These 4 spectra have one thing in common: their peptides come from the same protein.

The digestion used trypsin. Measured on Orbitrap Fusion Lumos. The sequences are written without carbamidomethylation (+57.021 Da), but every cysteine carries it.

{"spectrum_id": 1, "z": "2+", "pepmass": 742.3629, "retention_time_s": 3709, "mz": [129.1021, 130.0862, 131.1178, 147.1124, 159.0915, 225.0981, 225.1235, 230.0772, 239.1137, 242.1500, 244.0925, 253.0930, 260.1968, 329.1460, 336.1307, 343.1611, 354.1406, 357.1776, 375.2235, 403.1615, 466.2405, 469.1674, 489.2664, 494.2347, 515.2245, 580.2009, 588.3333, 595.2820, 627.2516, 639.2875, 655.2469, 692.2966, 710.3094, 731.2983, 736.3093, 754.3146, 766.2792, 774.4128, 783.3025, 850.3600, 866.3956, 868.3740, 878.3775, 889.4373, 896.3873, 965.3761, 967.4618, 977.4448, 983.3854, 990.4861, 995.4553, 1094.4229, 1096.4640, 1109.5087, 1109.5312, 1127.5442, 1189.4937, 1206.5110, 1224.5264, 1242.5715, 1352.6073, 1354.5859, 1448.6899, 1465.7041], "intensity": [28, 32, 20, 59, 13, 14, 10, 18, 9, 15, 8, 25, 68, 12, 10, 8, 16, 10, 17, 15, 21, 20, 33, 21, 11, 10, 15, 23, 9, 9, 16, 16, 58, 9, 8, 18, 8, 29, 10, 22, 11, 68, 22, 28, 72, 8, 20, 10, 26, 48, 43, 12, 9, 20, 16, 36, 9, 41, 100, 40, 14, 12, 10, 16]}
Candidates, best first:
1. LQDHTDWVNDIK: very high
What each peak is: 1224.5264: b10, 896.3873: b7, 260.1968: y2, 147.1124: y1, 710.3094: b6, 990.4861: y8, 995.4553: b8, 1206.5110: b10-H2O, 1242.5715: y10, 1127.5442: y9, 489.2664: y4, 130.0862: y1-NH3, 774.4128: y6, 129.1021: y1-H2O, 889.4373: y7, 253.0930: int DH, 595.2820: b5, 878.3775: b7-H2O, 494.2347: b4, 466.2405: a4, 967.4618: a8, 1109.5087: b9, 469.1674: int DHTD, 230.0772: int ND, 375.2235: y3, 692.2966: b6-H2O, 354.1406: int DHT, 1109.5312: y9-H2O, 242.1500: b2, 588.3333: y5, 403.1615: int TDW, 225.0981: int DH-CO, 159.0915: immonium W, 329.1460: int VND, 515.2245: int DWVN, 336.1307: int DHT-H2O, 225.1235: b2-NH3, 977.4448: b8-H2O, 357.1776: b3, 239.1137: int HT, 244.0925: int QD, 343.1611: int NDI

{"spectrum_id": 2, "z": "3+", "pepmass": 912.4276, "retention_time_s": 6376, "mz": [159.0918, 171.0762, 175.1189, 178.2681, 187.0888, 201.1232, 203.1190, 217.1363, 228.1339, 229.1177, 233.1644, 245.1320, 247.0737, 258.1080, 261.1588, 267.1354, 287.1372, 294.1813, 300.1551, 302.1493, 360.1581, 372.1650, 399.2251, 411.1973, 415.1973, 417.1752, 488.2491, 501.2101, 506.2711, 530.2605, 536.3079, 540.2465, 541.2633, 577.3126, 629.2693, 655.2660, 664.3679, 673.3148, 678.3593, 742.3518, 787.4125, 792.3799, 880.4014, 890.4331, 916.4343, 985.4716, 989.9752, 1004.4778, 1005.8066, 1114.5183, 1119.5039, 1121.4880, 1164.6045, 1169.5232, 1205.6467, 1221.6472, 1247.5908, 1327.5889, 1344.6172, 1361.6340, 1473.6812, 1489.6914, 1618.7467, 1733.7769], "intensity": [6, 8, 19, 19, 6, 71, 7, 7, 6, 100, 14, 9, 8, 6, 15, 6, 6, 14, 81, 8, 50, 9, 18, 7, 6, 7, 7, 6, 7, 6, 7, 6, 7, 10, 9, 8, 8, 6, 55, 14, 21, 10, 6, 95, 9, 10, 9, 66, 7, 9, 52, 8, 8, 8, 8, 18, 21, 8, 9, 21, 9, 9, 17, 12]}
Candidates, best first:
1. DLAVMLDMLDEQNKDNPDTAMTVR: very high
What each peak is: 229.1177: b2, 890.4331: y8, 300.1551: b3, 201.1232: a2, 1004.4778: y9, 678.3593: y6, 1119.5039: y10, 360.1581: int MLD, 1361.6340: y12, 1247.5908: y11, 175.1189: y1, 399.2251: b4, 1618.7467: y14, 1733.7769: y15, 577.3126: y5, 1344.6172: y12-NH3, 1489.6914: y13, 245.1320: y4-NH3(2+), 247.0737: int DM, 506.2711: y4, 258.1080: int EQ, 530.2605: b5

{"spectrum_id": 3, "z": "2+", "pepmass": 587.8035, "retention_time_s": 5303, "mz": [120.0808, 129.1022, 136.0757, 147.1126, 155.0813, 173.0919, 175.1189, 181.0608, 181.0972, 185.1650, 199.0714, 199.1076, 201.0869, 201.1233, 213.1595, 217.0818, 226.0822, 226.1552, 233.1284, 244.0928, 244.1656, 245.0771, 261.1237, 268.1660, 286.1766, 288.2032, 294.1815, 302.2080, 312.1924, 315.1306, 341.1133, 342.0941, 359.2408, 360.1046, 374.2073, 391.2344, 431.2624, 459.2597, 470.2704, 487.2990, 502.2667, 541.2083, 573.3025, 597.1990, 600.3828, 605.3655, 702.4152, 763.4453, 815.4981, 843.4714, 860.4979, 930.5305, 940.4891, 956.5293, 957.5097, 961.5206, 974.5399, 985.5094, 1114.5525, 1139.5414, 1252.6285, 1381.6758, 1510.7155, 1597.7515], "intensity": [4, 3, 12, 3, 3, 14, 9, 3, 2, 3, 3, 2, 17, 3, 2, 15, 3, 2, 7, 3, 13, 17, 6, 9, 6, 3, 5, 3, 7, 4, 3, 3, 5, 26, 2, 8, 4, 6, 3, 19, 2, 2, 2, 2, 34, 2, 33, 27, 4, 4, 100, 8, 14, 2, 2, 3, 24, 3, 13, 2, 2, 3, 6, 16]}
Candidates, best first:
1. DEDLPTLFPK: very high
What each peak is: 702.4152: y6, 360.1046: b3, 245.0771: b2, 217.0818: a2, 244.1656: y2, 930.5305: y8, 391.2344: y3, 312.1924: int LPT, 459.2597: int PTLF, 294.1815: y5-H2O(2+), 815.4981: y7, 120.0808: immonium F, 342.0941: b3-H2O, 147.1126: y1, 129.1022: y1-H2O, 605.3655: y5, 226.1552: y2-H2O, 374.2073: y3-NH3

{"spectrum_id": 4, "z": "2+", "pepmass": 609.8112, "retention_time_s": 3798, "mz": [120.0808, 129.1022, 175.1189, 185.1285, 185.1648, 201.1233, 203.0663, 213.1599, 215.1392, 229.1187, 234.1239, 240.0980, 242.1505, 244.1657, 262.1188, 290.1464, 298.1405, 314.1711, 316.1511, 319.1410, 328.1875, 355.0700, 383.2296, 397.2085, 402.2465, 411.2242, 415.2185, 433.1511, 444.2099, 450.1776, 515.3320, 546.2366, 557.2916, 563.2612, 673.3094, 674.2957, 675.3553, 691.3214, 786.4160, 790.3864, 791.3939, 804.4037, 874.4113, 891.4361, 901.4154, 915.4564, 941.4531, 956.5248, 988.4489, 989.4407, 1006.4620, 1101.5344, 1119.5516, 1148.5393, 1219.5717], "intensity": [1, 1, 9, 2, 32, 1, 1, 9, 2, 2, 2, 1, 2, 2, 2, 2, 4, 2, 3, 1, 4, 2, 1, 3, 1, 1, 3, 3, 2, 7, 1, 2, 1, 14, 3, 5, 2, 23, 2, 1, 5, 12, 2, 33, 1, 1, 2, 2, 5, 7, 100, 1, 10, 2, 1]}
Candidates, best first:
1. VIDSLQLCDR: very high
What each peak is: 1006.4620: y8, 891.4361: y7, 185.1648: a2, 691.3214: y5, 563.2612: y4, 804.4037: y6, 1119.5516: y9, 175.1189: y1, 213.1599: b2, 450.1776: y3, 989.4407: y8-NH3, 674.2957: y5-NH3, 988.4489: y8-H2O, 328.1875: b3, 298.1405: int IDS-H2O, 433.1511: y3-NH3, 415.2185: b4, 397.2085: b4-H2O, 316.1511: int IDS, 673.3094: y5-H2O, 546.2366: y4-NH3, 229.1187: int ID, 874.4113: y7-NH3, 290.1464: y2, 444.2099: int DSLQ, 242.1505: int LQ, 201.1233: int SL, 203.0663: int DS, 1101.5344: y9-H2O

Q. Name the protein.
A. 1-Cys peroxiredoxin (g.13796, A0A1B6G202, Cuerna arida).

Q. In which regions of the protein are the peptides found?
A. LQDHTDWVNDIK (100-111), DLAVMLDMLDEQNKDNPDTAMTVR (132-155), VIDSLQLCDR (186-195), DEDLPTLFPK (219-228).

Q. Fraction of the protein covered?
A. 23%, that is 56 of 248 residues.